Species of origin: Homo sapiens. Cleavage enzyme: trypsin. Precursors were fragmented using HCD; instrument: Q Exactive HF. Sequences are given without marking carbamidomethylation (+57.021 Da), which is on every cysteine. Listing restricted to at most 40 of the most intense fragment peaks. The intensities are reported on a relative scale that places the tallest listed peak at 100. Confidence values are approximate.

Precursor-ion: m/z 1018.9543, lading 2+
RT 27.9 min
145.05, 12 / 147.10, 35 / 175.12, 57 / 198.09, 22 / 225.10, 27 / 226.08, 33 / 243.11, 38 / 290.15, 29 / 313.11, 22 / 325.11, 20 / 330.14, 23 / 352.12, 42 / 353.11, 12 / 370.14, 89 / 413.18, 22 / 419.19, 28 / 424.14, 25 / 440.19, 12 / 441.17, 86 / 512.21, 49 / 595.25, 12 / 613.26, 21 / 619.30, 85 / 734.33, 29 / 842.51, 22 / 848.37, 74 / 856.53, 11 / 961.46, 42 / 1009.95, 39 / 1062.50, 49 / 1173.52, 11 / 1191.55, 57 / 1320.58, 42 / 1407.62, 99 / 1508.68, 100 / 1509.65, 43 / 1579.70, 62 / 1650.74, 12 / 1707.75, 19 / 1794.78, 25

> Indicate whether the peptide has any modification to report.
Negative.

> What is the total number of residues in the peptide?
19 amino acid residues.

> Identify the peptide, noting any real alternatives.
- QNSGAATSEETLNDSLEDR, probability 99%

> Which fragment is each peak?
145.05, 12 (unassigned) / 147.10, 35 (unassigned) / 175.12, 57 (y(1)) / 198.09, 22 (unassigned) / 225.10, 27 (b(2)-H2O) / 226.08, 33 (b(2)-NH3) / 243.11, 38 (b(2)) / 290.15, 29 (y(2)) / 313.11, 22 (b(3)-NH3) / 325.11, 20 (unassigned) / 330.14, 23 (b(3)) / 352.12, 42 (unassigned) / 353.11, 12 (unassigned) / 370.14, 89 (b(4)-NH3) / 413.18, 22 (unassigned) / 419.19, 28 (y(3)) / 424.14, 25 (unassigned) / 440.19, 12 (b(5)-H2O) / 441.17, 86 (b(5)-NH3) / 512.21, 49 (b(6)-NH3) / 595.25, 12 (unassigned) / 613.26, 21 (b(7)-NH3) / 619.30, 85 (y(5)) / 734.33, 29 (y(6)) / 842.51, 22 (unassigned) / 848.37, 74 (y(7)) / 856.53, 11 (unassigned) / 961.46, 42 (y(8)) / 1009.95, 39 (precursor-H2O²⁺) / 1062.50, 49 (y(9)) / 1173.52, 11 (y(10)-H2O) / 1191.55, 57 (y(10)) / 1320.58, 42 (y(11)) / 1407.62, 99 (y(12)) / 1508.68, 100 (y(13)) / 1509.65, 43 (unassigned) / 1579.70, 62 (y(14)) / 1650.74, 12 (y(15)) / 1707.75, 19 (y(16)) / 1794.78, 25 (y(17))

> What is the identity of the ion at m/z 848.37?
At m/z 848.37: y(7), corresponding to the last 7 residues (NDSLEDR), charge 1+.

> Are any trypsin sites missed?
No.

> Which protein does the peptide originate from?
MAX gene-associated protein (MGA, Q8IWI9), residues 2010 to 2028.

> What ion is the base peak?
The peak at m/z 1508.68 is the ion y(13), which here means the last 13 residues (TSEETLNDSLEDR), charge 1+.